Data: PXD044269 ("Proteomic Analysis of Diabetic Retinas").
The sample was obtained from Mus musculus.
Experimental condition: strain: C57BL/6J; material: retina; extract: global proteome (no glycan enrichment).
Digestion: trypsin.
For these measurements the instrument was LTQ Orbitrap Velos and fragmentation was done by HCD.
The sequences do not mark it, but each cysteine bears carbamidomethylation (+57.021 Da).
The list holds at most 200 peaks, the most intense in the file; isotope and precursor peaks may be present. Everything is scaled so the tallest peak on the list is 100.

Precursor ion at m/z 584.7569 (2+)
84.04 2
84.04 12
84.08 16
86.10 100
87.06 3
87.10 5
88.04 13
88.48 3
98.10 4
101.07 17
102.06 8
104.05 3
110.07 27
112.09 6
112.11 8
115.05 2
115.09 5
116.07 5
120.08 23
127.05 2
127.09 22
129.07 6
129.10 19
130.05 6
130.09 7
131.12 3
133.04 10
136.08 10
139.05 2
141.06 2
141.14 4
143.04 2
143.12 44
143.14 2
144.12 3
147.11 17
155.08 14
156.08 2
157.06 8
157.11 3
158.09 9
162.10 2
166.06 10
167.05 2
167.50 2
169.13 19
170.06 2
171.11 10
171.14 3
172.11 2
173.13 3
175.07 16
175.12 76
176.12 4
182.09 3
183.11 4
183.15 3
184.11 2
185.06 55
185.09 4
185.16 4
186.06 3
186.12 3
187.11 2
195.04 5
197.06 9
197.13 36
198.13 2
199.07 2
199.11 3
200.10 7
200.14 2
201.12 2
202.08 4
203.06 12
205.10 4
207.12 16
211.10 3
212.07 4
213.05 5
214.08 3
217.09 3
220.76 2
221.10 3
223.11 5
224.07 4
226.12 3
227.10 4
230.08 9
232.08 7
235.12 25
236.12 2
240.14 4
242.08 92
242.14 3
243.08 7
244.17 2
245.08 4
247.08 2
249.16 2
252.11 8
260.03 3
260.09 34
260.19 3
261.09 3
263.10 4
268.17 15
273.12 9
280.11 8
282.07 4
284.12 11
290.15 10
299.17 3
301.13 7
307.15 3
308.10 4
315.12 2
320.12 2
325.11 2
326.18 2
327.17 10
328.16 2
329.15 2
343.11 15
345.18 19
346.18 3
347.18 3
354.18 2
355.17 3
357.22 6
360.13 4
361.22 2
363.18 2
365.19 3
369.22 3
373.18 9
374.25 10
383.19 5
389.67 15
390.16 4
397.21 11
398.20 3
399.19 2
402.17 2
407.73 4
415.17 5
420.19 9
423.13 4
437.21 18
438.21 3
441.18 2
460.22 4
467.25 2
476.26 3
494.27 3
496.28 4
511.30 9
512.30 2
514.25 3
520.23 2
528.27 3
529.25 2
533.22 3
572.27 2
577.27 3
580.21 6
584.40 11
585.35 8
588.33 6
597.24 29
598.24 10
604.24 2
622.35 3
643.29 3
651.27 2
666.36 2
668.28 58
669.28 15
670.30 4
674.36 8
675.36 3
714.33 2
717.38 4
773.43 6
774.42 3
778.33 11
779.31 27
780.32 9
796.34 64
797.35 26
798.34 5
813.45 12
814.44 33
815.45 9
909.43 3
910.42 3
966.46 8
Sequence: DSGIQACFDR (99%)
PTMs: only the fixed ones
Intensity explained: 50%
Organism: Mus musculus
Precursor neutral mass: 1167.499 Da
Stretches of unproven order: D1-S2
Identified fragments: y1 175.12, y2 290.15, y3 437.21, y4 597.24, y5 668.28, y6 796.34, y7 909.43, b2 203.06, b3 260.09, b6 572.27, y1-H2O 157.11, y1-NH3 158.09, y2-NH3 273.12, y3-NH3 420.19, y4-NH3 580.21, y6-H2O 778.33, y6-NH3 779.31, y6-H2O++ 389.67, b2-H2O 185.06, b3-H2O 242.08, a1 88.04, a2 175.07, int GI-CO 143.12, int GI 171.11, int AC 232.08, int FD 263.10, int GIQ 299.17, int CFD 423.13, Q-NH3 immonium 84.04, L/I immonium 86.10, Q immonium 101.07, R-NH3 immonium 112.09, F immonium 120.08, C(cam) immonium 133.04, L/I immonium 13C 87.10, int GI-CO 13C 144.12, y1 13C 176.12, b3-H2O 13C 243.08, b3 13C 261.09, y6-H2O++ 13C 390.16, y4 13C 598.24, y6-NH3 13C 780.32, y6 13C 797.35